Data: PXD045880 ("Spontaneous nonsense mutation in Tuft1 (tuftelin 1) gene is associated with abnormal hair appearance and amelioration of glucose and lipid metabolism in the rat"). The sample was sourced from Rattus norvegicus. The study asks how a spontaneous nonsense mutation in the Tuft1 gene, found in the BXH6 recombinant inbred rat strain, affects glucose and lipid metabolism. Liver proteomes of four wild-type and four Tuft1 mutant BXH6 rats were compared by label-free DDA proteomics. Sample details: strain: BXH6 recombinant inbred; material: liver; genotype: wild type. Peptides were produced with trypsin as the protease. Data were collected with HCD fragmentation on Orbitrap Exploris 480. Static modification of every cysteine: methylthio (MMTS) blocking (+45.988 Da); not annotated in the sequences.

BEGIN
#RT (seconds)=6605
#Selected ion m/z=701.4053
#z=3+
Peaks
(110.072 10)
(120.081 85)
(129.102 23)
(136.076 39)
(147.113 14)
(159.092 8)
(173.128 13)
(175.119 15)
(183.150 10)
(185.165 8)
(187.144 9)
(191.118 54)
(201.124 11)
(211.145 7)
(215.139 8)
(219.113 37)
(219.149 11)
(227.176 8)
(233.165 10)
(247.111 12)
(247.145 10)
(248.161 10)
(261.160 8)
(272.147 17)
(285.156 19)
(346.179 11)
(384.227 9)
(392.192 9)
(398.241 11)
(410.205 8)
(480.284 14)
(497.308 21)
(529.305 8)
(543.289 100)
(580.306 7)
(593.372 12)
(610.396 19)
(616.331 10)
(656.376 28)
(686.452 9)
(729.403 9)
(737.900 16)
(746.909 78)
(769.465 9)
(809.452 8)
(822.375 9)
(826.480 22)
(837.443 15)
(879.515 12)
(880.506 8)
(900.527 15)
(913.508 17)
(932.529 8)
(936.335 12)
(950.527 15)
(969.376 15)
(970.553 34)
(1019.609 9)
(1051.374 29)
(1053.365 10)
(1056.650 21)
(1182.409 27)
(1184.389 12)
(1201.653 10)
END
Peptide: IGNLVLPPGASLGSGLIPEAAR
ID confidence: near certain, 99%
Calculated mass: 2101.1895 Da | Organism: Rattus norvegicus | Measured neutral mass: 2101.194 Da | Residues the ladder does not order: I1-N3, P7-G13, P18-A21
Fragment matches: {"543.289": "y5", "746.909": "y16²⁺", "656.376": "y6", "826.480": "y8", "497.308": "b5", "285.156": "b3", "610.396": "b6", "913.508": "y9", "272.147": "y5²⁺", "737.900": "y16-H2O²⁺", "900.527": "y19-H2O²⁺", "175.119": "y1", "480.284": "b5-NH3", "593.372": "b6-NH3", "398.241": "b4", "384.227": "int GNLV", "769.465": "y7", "809.452": "y8-NH3", "410.205": "int PPGAS"}